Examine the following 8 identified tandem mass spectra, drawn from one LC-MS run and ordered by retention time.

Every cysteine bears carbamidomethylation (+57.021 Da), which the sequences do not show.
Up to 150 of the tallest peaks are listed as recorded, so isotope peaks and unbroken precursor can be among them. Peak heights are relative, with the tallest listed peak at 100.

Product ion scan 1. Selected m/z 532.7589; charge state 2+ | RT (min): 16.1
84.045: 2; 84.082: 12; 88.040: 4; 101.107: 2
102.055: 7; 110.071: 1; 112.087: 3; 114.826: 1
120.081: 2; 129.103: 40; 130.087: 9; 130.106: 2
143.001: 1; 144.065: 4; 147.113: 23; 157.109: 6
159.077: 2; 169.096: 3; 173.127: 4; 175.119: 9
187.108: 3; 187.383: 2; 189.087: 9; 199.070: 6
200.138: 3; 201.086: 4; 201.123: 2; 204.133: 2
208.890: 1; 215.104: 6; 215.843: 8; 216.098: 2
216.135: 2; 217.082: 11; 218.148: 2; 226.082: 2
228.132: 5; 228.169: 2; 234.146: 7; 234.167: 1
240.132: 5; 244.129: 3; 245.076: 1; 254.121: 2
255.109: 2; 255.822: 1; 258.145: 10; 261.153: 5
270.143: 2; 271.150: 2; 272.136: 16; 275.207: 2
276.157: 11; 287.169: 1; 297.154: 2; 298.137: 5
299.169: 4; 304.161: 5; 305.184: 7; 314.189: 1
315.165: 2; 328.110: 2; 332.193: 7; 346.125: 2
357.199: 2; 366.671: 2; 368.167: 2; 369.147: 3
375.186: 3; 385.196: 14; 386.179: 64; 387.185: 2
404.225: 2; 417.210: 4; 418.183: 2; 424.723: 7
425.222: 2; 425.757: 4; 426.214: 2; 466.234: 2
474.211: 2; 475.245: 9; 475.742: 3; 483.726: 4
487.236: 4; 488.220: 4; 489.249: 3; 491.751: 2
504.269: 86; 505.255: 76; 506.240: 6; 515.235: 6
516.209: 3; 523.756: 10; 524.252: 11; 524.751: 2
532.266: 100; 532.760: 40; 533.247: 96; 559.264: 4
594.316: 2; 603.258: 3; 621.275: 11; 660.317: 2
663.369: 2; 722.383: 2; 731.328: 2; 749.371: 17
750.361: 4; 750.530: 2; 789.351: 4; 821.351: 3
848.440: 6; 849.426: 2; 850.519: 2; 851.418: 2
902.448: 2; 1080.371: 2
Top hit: DTVKDTEEK
Match probability: 99%
Ions assigned: 386.179 b7-H2O 2+, 532.760 precursor 2+, 129.103 y1-H2O, 147.113 y1, 749.371 y6, 84.082 imm. K-NH3, 217.082 b2, 524.252 precursor-NH3 2+, 276.157 y2, 621.275 y5, 258.145 y2-H2O, 523.756 precursor-H2O 2+, 130.087 y1-NH3, 475.245 y8 2+, 189.087 a2, 424.723 y7 2+, 102.055 imm. E, 848.440 y7, 506.240 y4, 199.070 b2-H2O, 298.137 b3-H2O, 789.351 b7, 559.264 b5, 88.040 a1, 375.186 y6 2+, 603.258 y5-H2O, 524.751 precursor-NH3 2+ M+1, 425.222 y7 2+ M+1, 466.234 y8-H2O 2+, 366.671 y6-NH3 2+, 660.317 b6, 130.106 y1-H2O M+1, 101.107 imm. K, 84.045 imm. E-H2O, 387.185 y3-H2O, 346.125 DTE internal

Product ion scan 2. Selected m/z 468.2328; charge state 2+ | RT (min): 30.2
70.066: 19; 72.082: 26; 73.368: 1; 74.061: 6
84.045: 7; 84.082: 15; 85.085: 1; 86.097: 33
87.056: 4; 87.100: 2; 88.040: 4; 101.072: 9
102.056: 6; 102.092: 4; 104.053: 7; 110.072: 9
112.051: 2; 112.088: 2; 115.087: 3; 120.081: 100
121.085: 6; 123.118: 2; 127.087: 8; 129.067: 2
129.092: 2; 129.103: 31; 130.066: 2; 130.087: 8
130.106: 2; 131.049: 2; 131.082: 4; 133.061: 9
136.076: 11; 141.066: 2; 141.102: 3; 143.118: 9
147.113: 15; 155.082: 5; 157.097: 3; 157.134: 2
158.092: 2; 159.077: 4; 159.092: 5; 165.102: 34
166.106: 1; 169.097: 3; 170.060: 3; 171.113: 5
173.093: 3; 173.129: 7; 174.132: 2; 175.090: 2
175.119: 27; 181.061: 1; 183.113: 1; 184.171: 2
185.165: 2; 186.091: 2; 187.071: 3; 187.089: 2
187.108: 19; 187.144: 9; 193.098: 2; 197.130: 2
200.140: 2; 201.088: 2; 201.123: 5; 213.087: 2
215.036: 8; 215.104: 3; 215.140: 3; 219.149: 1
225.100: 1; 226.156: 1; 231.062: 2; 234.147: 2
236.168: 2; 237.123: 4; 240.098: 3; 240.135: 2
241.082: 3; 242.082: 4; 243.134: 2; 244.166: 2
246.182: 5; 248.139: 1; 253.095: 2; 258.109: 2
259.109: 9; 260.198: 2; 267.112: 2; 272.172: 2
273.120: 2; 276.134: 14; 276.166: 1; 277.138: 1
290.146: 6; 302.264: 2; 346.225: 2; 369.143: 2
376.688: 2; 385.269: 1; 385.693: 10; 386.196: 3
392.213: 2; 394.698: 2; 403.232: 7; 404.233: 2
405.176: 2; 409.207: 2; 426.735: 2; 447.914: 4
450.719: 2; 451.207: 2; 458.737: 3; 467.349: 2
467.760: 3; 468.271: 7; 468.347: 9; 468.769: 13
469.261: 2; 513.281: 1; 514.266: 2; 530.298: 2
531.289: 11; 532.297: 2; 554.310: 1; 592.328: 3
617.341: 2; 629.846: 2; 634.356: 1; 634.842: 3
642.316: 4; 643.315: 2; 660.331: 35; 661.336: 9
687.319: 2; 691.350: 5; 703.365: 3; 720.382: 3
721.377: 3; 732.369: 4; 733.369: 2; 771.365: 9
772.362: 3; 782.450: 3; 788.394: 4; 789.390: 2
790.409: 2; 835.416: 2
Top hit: FQEQLDR
Match probability: 99%
Ions assigned: 120.081 imm. F, 660.331 y5, 86.097 imm. L/I, 175.119 y1, 276.134 b2, 531.289 y4, 385.693 y6-H2O 2+, 661.336 y5 M+1, 771.365 y6-NH3, 259.109 b2-NH3, 101.072 imm. Q, 403.232 y3, 84.045 imm. E-H2O, 102.056 imm. E, 121.085 imm. F M+1, 290.146 y2, 788.394 y6, 642.316 y5-H2O, 88.040 imm. D, 386.196 y6-H2O 2+ M+1, 772.362 y6-NH3 M+1, 532.297 y4 M+1, 158.092 y1-NH3, 112.088 imm. R-NH3, 643.315 y5-H2O M+1, 87.100 imm. L/I M+1, 273.120 y2-NH3, 514.266 y4-NH3, 404.233 y3 M+1, 405.176 b3, 394.698 y6 2+, 513.281 y4-H2O, 277.138 b2 M+1, 248.139 a2

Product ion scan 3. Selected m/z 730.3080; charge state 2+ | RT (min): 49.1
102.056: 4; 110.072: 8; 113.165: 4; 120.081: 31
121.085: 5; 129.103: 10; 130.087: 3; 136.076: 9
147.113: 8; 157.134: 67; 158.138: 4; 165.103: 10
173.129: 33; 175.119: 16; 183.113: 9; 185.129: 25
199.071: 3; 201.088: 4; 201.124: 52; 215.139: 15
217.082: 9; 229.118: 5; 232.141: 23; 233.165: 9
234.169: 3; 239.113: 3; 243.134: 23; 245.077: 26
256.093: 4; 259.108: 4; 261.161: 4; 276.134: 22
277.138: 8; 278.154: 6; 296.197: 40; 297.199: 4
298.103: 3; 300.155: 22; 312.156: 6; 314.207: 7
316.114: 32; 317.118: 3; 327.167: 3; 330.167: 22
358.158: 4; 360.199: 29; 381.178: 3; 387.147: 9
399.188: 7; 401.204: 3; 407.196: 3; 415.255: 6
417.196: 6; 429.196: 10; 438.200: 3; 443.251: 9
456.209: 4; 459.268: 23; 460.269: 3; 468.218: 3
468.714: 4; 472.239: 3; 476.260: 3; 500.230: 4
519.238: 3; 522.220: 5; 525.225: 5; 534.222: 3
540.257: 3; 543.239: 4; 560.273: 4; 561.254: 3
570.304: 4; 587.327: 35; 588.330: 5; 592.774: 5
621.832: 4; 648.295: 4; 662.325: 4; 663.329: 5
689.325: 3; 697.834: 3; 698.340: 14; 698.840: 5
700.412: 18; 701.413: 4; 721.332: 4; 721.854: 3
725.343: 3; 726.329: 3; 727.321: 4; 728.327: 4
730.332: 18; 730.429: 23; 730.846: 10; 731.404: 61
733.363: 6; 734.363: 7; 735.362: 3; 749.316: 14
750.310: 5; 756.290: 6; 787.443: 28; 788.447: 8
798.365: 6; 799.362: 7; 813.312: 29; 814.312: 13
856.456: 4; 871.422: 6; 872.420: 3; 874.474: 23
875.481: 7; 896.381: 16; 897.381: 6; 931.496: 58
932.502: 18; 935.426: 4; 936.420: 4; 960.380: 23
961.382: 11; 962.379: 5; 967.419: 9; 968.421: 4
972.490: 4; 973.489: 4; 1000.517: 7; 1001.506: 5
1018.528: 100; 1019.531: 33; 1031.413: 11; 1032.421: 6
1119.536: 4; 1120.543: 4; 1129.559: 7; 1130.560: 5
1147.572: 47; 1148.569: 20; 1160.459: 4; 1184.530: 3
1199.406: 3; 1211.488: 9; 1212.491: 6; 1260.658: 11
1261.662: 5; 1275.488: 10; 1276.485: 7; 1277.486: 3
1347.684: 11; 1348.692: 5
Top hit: AIDEAFGSM(ox)DEMK
Match probability: 99%
Ions assigned: 157.134 a2, 120.081 imm. F, 813.312 y7, 185.129 b2, 960.380 y8, 300.155 b3, 896.381 y8-CH4SO, 749.316 y7-CH4SO, 814.312 y7 M+1, 1031.413 y9, 961.382 y8 M+1, 1275.488 y11, 129.103 y1-H2O, 429.196 b4, 1211.488 y11-CH4SO, 967.419 y9-CH4SO, 147.113 y1, 1276.485 y11 M+1, 897.381 y8-CH4SO M+1, 1032.421 y9 M+1, 278.154 y2, 1212.491 y11-CH4SO M+1, 756.290 y6, 121.085 imm. F M+1, 962.379 y8 M+2, 522.220 y4, 968.421 y9-CH4SO M+1, 102.056 imm. E, 158.138 a2 M+1, 500.230 b5, 1160.459 y10, 401.204 a4, 472.239 a5, 130.087 y1-NH3, 1277.486 y11 M+2, 407.196 y3
Likely interfering peptide: ISLESGSSIQVQGR (2+), giving 175.119 y1, 201.124 b2, 232.141 y2, 314.207 b3, 360.199 y3, 443.251 b4, 459.268 y4, 587.327 y5, 700.412 y6, 787.443 y7, 874.474 y8, 931.496 y9, 1018.528 y10, 1147.572 y11, 1260.658 y12, 1347.684 y13

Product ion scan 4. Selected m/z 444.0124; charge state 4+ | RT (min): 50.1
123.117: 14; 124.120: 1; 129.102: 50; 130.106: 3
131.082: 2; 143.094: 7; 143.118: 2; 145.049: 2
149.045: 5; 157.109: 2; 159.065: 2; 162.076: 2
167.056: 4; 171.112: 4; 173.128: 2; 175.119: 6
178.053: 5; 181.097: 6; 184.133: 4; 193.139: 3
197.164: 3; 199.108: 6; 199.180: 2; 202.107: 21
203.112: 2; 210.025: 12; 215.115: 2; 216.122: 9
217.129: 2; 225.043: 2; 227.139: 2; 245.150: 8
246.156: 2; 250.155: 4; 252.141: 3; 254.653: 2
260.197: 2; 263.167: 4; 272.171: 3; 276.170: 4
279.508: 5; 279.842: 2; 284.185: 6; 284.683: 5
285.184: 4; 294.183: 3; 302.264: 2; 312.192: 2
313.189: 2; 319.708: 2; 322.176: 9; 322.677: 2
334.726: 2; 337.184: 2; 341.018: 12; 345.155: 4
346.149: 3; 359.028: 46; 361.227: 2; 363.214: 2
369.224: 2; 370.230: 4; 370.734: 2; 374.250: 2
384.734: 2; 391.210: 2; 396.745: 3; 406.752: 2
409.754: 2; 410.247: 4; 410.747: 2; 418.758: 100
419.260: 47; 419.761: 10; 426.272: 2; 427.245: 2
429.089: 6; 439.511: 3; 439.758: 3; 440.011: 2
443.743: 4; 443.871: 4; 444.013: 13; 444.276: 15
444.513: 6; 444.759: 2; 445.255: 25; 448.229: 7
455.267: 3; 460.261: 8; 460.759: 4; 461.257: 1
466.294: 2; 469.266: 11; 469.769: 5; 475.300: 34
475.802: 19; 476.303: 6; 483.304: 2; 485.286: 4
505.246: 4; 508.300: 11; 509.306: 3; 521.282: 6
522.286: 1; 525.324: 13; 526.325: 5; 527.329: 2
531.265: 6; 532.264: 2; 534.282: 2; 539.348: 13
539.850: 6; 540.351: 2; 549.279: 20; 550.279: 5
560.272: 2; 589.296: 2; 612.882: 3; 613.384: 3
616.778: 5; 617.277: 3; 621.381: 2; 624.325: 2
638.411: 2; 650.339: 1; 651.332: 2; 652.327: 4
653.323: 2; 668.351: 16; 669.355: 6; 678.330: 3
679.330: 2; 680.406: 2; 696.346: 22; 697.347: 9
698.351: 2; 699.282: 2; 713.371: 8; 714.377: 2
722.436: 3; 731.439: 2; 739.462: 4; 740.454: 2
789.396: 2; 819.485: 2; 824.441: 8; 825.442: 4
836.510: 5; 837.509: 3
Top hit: RFSGTFKLPTIPRPR
Match probability: 99%
Ions assigned: 418.758 y7 2+, 419.260 y7 2+ M+1, 475.300 y8 2+, 696.346 b6, 549.279 b5, 475.802 y8 2+ M+1, 668.351 a6, 444.013 precursor 4+, 525.324 y4, 539.348 y9 2+, 508.300 y4-NH3, 469.266 b8 2+, 419.761 y7 2+ M+2, 697.347 b6 M+1, 824.441 b7, 460.261 b8-H2O 2+, 448.229 b4, 181.097 PT-H2O internal, 521.282 a5, 531.265 b5-H2O, 539.850 y9 2+ M+1, 199.108 PT internal, 175.119 y1, 669.355 a6 M+1, 476.303 y8 2+ M+2, 550.279 b5 M+1, 469.769 b8 2+ M+1, 526.325 y4 M+1, 279.508 y7 3+, 836.510 y7, 460.759 b8-H2O 2+ M+1, 263.167 y4 2+, 370.230 y6 2+, 739.462 y6, 410.247 y7-NH3 2+, 825.442 b7 M+1, 171.112 PT-CO internal, 276.170 FK internal, 612.882 y10 2+, 722.436 y6-NH3, 272.171 y2, 294.183 LPT-H2O internal, 439.758 precursor-NH3 4+, 439.511 precursor-H2O 4+, 613.384 y10 2+ M+1, 678.330 b6-H2O, 837.509 y7 M+1, 509.306 y4-NH3 M+1, 312.192 LPT internal, 410.747 y7-NH3 2+ M+1, 440.011 precursor-NH3 4+ M+1, 540.351 y9 2+ M+2, 638.411 y5, 319.708 y5 2+, 279.842 y7 3+ M+1, 254.653 y4-NH3 2+, 363.214 a3, 409.754 y7-H2O 2+, 466.294 y8-H2O 2+, 361.227 y6-H2O 2+, 532.264 b5-H2O M+1, 391.210 b3, 698.351 b6 M+2, 370.734 y6 2+ M+1, 819.485 y7-NH3, 679.330 b6-H2O M+1, 621.381 y5-NH3, 527.329 y4 M+2, 157.109 y1-H2O, 461.257 b8-H2O 2+ M+2, 522.286 a5 M+1

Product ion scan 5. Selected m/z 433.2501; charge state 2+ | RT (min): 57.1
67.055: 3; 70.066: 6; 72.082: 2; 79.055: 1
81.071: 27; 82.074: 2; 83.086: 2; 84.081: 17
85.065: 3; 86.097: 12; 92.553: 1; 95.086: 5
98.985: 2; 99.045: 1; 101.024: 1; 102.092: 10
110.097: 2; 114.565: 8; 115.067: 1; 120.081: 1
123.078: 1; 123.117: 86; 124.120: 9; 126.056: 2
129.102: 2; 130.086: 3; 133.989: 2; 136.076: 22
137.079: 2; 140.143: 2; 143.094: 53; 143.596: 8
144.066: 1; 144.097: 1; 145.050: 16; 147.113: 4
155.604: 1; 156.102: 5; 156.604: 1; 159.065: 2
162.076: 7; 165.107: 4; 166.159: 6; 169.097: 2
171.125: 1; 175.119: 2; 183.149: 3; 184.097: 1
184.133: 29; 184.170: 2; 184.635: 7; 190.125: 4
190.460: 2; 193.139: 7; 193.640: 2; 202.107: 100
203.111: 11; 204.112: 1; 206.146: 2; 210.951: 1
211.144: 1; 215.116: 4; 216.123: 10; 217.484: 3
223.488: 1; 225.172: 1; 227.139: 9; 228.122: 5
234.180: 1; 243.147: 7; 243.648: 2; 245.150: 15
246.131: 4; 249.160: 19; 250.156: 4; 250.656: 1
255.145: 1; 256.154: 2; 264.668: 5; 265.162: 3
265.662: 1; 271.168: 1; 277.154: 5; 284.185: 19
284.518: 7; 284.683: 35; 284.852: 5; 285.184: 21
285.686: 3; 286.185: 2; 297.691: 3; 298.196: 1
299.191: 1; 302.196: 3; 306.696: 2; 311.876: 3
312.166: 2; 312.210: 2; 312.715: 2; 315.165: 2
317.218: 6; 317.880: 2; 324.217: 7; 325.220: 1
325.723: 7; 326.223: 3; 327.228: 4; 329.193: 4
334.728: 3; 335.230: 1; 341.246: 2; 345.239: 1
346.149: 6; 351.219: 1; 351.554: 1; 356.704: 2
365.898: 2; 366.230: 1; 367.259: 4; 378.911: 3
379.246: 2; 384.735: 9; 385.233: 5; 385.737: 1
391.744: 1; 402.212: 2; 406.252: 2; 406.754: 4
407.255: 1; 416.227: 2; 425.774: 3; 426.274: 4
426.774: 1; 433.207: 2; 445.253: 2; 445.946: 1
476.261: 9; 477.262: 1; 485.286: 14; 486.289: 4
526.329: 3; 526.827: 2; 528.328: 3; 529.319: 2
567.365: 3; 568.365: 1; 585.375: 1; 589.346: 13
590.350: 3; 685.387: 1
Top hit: YIIFGPR
Match probability: 90%
Ions assigned: 136.076 imm. Y, 249.160 a2, 589.346 y5, 86.097 imm. L/I, 476.261 y4, 70.066 imm. P, 277.154 b2, 329.193 y3, 590.350 y5 M+1, 312.166 y3-NH3, 175.119 y1, 137.079 imm. Y M+1, 120.081 imm. F, 477.262 y4 M+1, 255.145 y2-NH3

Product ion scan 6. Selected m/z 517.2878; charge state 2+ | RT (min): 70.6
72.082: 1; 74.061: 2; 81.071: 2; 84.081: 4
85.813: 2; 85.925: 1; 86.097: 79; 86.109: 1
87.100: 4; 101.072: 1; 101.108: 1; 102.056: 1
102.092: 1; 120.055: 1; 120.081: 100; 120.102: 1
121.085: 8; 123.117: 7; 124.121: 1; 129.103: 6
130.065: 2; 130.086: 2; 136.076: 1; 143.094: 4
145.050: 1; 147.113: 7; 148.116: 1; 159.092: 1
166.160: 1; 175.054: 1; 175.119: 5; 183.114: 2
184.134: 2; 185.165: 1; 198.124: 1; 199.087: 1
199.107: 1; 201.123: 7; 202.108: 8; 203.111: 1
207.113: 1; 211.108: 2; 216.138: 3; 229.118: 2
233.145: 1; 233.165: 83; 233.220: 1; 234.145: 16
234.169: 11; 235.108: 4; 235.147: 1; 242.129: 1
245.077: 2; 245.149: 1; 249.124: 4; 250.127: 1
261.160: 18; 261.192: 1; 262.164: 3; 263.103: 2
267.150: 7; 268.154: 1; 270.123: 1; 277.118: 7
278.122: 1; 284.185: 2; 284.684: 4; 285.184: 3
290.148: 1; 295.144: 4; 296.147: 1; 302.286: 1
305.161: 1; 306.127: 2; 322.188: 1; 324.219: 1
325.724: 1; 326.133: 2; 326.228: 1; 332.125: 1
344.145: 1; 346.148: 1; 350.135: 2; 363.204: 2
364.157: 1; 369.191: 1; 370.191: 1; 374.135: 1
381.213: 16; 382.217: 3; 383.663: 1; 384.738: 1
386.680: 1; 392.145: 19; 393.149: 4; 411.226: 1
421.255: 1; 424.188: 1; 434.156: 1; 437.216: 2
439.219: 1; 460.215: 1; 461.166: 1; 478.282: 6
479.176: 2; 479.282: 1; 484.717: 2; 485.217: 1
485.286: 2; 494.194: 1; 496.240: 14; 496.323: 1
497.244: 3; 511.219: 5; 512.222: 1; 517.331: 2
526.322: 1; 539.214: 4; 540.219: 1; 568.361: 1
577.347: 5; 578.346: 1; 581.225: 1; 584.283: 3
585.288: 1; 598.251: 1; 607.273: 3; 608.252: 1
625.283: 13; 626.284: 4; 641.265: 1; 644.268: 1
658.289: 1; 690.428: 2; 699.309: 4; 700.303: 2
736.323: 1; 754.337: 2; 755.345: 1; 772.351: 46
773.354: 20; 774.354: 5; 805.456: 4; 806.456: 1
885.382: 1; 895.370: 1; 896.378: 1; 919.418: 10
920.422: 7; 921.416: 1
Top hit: EVDLVGVFR
Match probability: 99%
Ions assigned: 120.081 imm. F, 86.097 imm. L/I, 121.085 imm. F M+1, 201.123 a2, 478.282 y4, 175.119 y1, 577.347 y5, 87.100 imm. L/I M+1, 805.456 y7, 326.133 b3-H2O, 211.108 b2-H2O, 229.118 b2, 690.428 y6, 72.082 imm. V, 102.056 a1, 806.456 y7 M+1, 479.282 y4 M+1, 578.346 y5 M+1, 322.188 y2, 344.145 b3, 305.161 y2-NH3, 439.219 b4-H2O, 421.255 y3
Likely interfering peptide: LFFEDFSK (2+), giving 147.113 y1, 234.145 y2, 261.160 b2, 381.213 y3, 496.240 y4, 625.283 y5, 772.351 y6, 919.418 y7

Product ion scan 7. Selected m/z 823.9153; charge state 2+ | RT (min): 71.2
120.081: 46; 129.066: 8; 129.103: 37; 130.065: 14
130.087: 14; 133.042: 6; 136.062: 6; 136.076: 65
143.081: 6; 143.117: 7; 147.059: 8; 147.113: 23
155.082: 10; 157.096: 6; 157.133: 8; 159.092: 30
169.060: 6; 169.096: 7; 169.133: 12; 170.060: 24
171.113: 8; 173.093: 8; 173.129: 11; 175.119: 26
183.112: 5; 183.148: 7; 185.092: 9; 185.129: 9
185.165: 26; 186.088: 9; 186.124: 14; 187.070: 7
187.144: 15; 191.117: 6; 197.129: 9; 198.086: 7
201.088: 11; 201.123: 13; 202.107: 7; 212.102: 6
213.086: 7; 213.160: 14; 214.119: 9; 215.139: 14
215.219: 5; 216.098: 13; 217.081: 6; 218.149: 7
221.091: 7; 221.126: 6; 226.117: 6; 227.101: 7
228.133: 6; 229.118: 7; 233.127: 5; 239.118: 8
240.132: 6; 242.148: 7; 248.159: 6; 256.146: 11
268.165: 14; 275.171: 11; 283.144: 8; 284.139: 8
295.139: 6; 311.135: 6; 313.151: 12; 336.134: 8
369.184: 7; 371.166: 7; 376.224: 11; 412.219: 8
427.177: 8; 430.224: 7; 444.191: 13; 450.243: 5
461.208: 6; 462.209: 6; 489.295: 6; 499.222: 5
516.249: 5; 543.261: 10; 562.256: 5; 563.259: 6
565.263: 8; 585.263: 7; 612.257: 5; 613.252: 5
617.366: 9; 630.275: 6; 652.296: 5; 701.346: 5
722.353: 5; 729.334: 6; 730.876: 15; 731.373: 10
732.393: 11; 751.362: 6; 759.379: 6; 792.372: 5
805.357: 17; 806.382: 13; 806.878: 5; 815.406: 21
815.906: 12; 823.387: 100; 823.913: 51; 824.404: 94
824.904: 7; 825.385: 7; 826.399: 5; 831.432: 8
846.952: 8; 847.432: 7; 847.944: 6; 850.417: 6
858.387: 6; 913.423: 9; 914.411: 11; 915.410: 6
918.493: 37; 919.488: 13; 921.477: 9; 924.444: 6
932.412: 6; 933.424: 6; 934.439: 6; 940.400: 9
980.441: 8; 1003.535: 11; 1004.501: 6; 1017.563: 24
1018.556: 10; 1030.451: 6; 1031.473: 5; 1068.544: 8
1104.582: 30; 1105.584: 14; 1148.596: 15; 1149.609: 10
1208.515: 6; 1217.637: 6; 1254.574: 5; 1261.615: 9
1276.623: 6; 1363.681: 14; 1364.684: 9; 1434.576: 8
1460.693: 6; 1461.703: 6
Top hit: WPSQMVSVDQLTGAK
Match probability: 99%
Ions assigned: 823.913 precursor 2+, 918.493 y9, 129.103 y1-H2O, 159.092 imm. W, 1017.563 y10, 147.113 y1, 815.406 precursor-NH3 2+, 1148.596 y11, 730.876 y14 2+, 1363.681 y13, 130.087 y1-NH3, 919.488 y9 M+1, 201.123 y2-NH3, 444.191 PSQM internal, 313.151 PSQ internal, 815.906 precursor-NH3 2+ M+1, 732.393 y7, 376.224 y4, 275.171 y3, 256.146 a2, 543.261 PSQMV internal, 1149.609 y11 M+1, 731.373 y14 2+ M+1, 617.366 y6, 1364.684 y13 M+1, 284.139 b2, 371.166 b3, 218.149 y2, 1030.451 b9, 489.295 y5, 729.334 b6, 295.139 PSQ-H2O internal, 630.275 b5, 612.257 b5-H2O, 499.222 b4, 722.353 y14-NH3 2+, 613.252 b5-NH3, 1254.574 b11-NH3, 701.346 a6

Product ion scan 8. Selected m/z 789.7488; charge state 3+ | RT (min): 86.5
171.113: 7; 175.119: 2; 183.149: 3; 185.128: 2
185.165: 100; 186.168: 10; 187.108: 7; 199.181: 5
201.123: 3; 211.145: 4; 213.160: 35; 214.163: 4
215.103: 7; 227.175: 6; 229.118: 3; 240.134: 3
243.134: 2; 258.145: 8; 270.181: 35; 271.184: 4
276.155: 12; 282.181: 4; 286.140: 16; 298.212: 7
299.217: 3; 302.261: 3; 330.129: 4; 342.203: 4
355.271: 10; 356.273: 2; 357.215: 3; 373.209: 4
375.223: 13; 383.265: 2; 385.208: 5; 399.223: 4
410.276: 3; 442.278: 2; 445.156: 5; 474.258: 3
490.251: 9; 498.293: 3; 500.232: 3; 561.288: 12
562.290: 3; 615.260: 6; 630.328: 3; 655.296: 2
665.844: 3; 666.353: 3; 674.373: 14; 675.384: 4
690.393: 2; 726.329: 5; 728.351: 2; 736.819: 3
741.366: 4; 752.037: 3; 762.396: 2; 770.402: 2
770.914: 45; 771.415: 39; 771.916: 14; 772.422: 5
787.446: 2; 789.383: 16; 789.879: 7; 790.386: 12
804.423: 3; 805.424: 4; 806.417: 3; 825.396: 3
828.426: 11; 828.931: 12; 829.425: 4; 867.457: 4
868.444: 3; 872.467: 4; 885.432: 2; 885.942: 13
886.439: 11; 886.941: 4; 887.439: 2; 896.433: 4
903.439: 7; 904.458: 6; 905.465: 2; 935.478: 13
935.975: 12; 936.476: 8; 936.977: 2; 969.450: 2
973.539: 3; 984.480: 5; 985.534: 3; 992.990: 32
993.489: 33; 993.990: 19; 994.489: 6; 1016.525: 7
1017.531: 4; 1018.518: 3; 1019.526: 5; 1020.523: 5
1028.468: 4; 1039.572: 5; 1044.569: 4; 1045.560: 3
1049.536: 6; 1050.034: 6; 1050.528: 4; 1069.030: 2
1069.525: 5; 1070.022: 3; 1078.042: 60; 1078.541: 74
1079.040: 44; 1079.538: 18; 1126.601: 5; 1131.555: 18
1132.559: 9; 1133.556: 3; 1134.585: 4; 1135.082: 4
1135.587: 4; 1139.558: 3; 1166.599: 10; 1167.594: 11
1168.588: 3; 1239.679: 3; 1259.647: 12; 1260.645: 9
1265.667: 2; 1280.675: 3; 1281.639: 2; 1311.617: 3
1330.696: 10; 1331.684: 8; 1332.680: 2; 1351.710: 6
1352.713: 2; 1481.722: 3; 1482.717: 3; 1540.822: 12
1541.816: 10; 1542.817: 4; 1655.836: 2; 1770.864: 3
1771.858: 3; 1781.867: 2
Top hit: VIGIDVDDPLAKDLNDIADVEK
Match probability: 99%
Ions assigned: 185.165 a2, 1078.541 y20 2+ M+1, 1078.042 y20 2+, 770.914 y14 2+, 1079.040 y20 2+ M+2, 771.415 y14 2+ M+1, 213.160 b2, 270.181 b3, 993.489 y18 2+ M+1, 992.990 y18 2+, 993.990 y18 2+ M+2, 1131.555 y10, 1079.538 y20 2+ M+3, 286.140 GID internal, 771.916 y14 2+ M+2, 674.373 y6, 885.942 y16 2+, 375.223 y3, 935.478 y17 2+, 561.288 y5, 1259.647 y11, 935.975 y17 2+ M+1, 1540.822 y14, 828.931 y15 2+ M+1, 276.155 y2, 828.426 y15 2+, 886.439 y16 2+ M+1, 186.168 a2 M+1, 1541.816 y14 M+1, 1330.696 y12, 355.271 a4, 1132.559 y10 M+1, 1260.645 y11 M+1, 490.251 y4, 258.145 y2-H2O, 936.476 y17 2+ M+2, 187.108 DV-CO internal, 903.439 y8, 171.113 IG internal, 215.103 DV internal, 1016.525 y9, 994.489 y18 2+ M+3, 1049.536 y19 2+, 1050.034 y19 2+ M+1, 1351.710 b13, 385.208 GIDV internal, 445.156 DVDD internal, 772.422 y14 2+ M+3, 984.480 y18-NH3 2+, 1069.525 y20-NH3 2+, 1134.585 y21 2+, 829.425 y15 2+ M+2, 271.184 b3 M+1, 886.941 y16 2+ M+2, 211.145 PL internal, 1542.817 y14 M+2, 282.181 PLA internal, 399.223 IGID internal, 1135.082 y21 2+ M+1, 1017.531 y9 M+1, 330.129 DVD internal, 1135.587 y21 2+ M+2, 1050.528 y19 2+ M+2, 214.163 b2 M+1, 183.149 PL-CO internal, 357.215 y3-H2O, 665.844 y12 2+, 562.290 y5 M+1, 630.328 y11 2+, 229.118 ID internal, 498.293 b5, 410.276 PLAK internal, 1770.864 y16, 1133.556 y10 M+2, 1070.022 y20-NH3 2+ M+1, 201.123 ID-CO internal, 1771.858 y16 M+1, 1069.030 y20-H2O 2+, 356.273 a4 M+1, 762.396 y14-NH3 2+, 887.439 y16 2+ M+3, 383.265 b4, 885.432 y8-H2O, 1352.713 b13 M+1, 1655.836 y15, 185.128 LA internal, 936.977 y17 2+ M+3
Likely interfering peptide: IIALFDVDGTLTAAR (2+), giving 175.119 y1, 227.175 b2, 298.212 b3, 804.423 y8, 1018.518 y10, 1045.560 b10

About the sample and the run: Material from Ectocarpus siliculosus was analysed. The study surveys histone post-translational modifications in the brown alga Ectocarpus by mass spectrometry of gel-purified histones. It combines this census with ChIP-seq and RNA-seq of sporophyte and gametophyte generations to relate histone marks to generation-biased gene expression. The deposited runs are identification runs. The sample: strain: Ec32; material: histones from isolated nuclei; extract: acid-extracted histones, SDS-PAGE gel band, protease digest. The peptides result from digestion with trypsin. Instrument: Q Exactive HF-X; fragmentation: HCD.